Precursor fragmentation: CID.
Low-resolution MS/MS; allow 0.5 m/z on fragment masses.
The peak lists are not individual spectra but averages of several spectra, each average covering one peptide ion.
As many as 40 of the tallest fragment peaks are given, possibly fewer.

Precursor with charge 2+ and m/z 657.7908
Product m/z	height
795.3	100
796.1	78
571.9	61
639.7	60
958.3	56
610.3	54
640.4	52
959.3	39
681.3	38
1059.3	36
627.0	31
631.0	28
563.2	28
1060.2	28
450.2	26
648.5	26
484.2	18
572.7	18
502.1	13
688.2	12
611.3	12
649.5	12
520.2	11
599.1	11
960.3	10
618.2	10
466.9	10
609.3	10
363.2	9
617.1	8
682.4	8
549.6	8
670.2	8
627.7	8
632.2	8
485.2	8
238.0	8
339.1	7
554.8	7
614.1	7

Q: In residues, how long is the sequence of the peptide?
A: 12 residues in total.

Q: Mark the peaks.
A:
363.2,y3 +STR
450.2,y4 +S
610.3,y5 +C(cam)
681.3,y6 +A
795.3,y7 +N
958.3,y8 +Y
1059.3,y9 +T
520.2,b5
571.9,y10-H2O^2
238.0,b3-H2O
339.1,b4-H2O
502.1,b5-H2O
688.2,b7-NH3
611.3,y5 13C
682.4,y6 13C
959.3,y8 13C
1060.2,y9 13C

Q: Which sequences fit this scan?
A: GPTTYNAC(cam)SSTR
Confidence in the match: almost certain, 99%
Other contenders: none found

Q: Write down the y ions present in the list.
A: y3, y4, y5, y6, y7, y8 and y9.

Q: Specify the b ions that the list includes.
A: b5.